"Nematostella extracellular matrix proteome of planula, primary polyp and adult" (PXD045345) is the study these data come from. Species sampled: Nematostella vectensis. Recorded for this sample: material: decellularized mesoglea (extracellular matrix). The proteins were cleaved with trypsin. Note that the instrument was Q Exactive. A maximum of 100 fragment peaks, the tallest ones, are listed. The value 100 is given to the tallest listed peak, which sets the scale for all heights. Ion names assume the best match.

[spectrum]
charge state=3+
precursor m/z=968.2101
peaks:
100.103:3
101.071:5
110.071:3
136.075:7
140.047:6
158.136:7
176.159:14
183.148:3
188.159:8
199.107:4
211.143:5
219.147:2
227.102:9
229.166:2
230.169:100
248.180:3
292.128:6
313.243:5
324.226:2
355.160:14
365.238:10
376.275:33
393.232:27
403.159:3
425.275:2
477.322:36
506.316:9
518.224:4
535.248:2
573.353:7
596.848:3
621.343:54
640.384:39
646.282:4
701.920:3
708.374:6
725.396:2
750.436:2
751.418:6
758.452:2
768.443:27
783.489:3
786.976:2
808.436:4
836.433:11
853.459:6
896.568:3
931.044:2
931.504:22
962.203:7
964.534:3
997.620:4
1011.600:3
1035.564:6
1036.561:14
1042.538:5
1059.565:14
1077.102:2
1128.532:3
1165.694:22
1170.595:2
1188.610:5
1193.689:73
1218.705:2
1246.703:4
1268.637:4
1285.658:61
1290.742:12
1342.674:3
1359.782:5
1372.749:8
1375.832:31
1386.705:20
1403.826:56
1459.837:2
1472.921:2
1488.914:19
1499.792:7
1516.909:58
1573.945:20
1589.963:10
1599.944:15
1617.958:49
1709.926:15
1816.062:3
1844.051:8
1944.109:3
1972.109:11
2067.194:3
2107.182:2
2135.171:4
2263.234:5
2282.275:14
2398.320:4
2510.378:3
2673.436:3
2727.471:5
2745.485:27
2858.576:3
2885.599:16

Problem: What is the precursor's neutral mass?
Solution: Mass (neutral) 2901.608 Da, computed as (m/z − 1.00728) × 3.

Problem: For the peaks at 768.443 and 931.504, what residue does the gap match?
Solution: Difference 163.061, in line with tyrosine (Y) (residue mass 163.063).

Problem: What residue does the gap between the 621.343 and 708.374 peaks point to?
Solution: Gap: 87.031 | Match: serine (S) | Residue mass: 87.032

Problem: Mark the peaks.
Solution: 376.275 -> y(1); 477.322 -> y(2); 640.384 -> y(3); 768.443 -> y(4); 931.504 -> y(5); 1059.565 -> y(6); 1188.610 -> y(7); 1285.658 -> y(8); 1386.705 -> y(9); 1499.792 -> y(10); 1709.926 -> y(12); 2067.194 -> y(13); 2282.275 -> y(15); 2510.378 -> y(17); 393.232 -> b(1); 506.316 -> b(2); 621.343 -> b(3); 708.374 -> b(4); 836.433 -> b(5); 1193.689 -> b(6); 1290.742 -> b(7); 1403.826 -> b(8); 1516.909 -> b(9); 1617.958 -> b(10); 1844.051 -> b(12); 1972.109 -> b(13); 2135.171 -> b(14); 2263.234 -> b(15); 750.436 -> y(4)-H2O; 751.418 -> y(4)-NH3; 1042.538 -> y(6)-NH3; 1170.595 -> y(7)-H2O; 1268.637 -> y(8)-NH3; 1599.944 -> b(10)-H2O; 365.238 -> a(1); 808.436 -> a(5); 1165.694 -> a(6); 1375.832 -> a(8); 1488.914 -> a(9); 1589.963 -> a(10); 1816.062 -> a(12); 1944.109 -> a(13); 2107.182 -> a(14); 962.203 -> precursor-H2O+++; 183.148 -> int(PL-CO); 199.107 -> int(TP); 211.143 -> int(PL); 227.102 -> int(PE); 292.128 -> int(QY); 324.226 -> int(PLL); 355.160 -> int(PEQ); 425.275 -> int(PLLT); 518.224 -> int(PEQY); 573.353 -> int(SQK[+229.1629]); 646.282 -> int(PEQYQ); 101.071 -> imm Q; 136.075 -> imm Y; 230.169 -> cleaved tag

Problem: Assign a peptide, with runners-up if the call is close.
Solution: [+229.1629]-YLDSQK[+229.1629]PLLTPEQYQYTK[+229.1629], 0.99

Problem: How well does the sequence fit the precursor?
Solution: We calculate m/z 968.2105, so the error is -0.4 ppm.

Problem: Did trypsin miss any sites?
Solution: None were missed.

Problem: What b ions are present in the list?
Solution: b1, b2, b3, b4, b5, b6, b7, b8, b9, b10, b12, b13, b14 and b15.

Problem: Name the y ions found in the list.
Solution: y1, y2, y3, y4, y5, y6, y7, y8, y9, y10, y12, y13, y15 and y17.